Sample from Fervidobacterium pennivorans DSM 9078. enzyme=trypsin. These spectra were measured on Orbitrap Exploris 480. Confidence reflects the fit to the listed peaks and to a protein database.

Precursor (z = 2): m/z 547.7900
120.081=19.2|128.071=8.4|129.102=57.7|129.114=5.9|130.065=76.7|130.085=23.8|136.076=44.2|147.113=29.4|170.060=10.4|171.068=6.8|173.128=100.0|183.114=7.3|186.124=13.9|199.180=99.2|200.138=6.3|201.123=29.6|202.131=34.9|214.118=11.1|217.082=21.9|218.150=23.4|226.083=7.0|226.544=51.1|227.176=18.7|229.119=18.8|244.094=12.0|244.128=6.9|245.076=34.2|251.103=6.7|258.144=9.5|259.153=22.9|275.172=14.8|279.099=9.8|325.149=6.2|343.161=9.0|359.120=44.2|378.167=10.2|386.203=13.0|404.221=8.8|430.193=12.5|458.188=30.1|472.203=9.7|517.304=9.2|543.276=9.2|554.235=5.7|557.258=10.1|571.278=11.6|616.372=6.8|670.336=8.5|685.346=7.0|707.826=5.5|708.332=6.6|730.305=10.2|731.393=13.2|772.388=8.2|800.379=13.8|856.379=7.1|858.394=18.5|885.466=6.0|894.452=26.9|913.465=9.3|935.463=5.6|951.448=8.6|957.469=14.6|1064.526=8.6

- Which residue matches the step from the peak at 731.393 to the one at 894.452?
  The two peaks differ by 163.059; this matches tyrosine (Y), residue mass 163.063.

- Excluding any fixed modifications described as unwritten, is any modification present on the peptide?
  None to report.

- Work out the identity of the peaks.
  147.113 → y1 +K
275.172 → y2 +Q
517.304 → y4 +LE
259.153 → y4^2+
616.372 → y5 +V
731.393 → y6 +D
894.452 → y7 +Y
201.123 → b2 +SI
129.102 → y1-18
130.085 → y1-17
258.144 → y2-17
386.203 → y3-18
183.114 → b2-18
173.128 → a2
378.167 → internal YDV
136.076 → imm(Y)

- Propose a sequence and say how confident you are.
  #1 SIYDVLEQK - 0.99